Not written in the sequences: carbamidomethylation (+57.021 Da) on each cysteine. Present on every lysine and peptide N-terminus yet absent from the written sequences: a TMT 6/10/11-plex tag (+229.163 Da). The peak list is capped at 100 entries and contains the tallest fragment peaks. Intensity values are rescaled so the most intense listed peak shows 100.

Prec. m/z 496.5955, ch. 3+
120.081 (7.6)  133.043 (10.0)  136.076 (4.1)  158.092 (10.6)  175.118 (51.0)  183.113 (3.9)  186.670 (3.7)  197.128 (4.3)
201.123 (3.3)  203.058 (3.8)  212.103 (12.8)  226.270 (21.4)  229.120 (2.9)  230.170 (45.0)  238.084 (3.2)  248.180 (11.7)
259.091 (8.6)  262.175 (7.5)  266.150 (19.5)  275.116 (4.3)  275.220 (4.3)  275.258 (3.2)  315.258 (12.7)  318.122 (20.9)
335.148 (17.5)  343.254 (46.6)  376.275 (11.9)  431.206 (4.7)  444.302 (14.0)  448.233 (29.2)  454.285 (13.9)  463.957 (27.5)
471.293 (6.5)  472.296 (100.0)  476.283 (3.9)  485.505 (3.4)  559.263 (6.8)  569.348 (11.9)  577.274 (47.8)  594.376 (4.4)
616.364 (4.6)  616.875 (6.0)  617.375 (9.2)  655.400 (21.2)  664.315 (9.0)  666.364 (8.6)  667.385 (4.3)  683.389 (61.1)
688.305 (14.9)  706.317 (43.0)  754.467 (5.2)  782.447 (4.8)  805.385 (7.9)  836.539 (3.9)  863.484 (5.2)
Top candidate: LEPNVEELCR - 99%
Modifications: only the fixed ones
Formula: C60[13C]4H107N16[15N]O21S
Monoisotopic mass: 1486.7653 Da
Precursor error: -0.4 ppm
Matched intensity: 74%
Bonds covered: 9 of 9
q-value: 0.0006
Source protein: Chromosome transmission fidelity protein 18 homolog (CHTF18, Q8WVB6)
Precursor neutral mass: 1486.765 Da
Order taken from the database: none
Assigned peaks:
ion	m/z
immonium C(cam)	133.043
y1-NH3	158.092
y1	175.118
int. PN	212.103
whole tag	230.170
int. EE	259.091
a1	315.258
y2-NH3	318.122
y2	335.148
b1	343.254
y3-NH3	431.206
a2	444.302
y3	448.233
b2-H2O	454.285
b2	472.296
y4-H2O	559.263
b3	569.348
y4	577.274
a4	655.400
b4-NH3	666.364
b4	683.389
y5-H2O	688.305
y5	706.317
y6	805.385

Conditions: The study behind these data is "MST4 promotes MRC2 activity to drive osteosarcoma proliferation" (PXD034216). The sample derives from Homo sapiens. Experimental condition: strain: SaOS-2; material: osteosarcoma cells; tmt mix: MST4 overexpression and empty vector control, three replicates each. The protease used was trypsin. Acquisition: HCD on Orbitrap Fusion.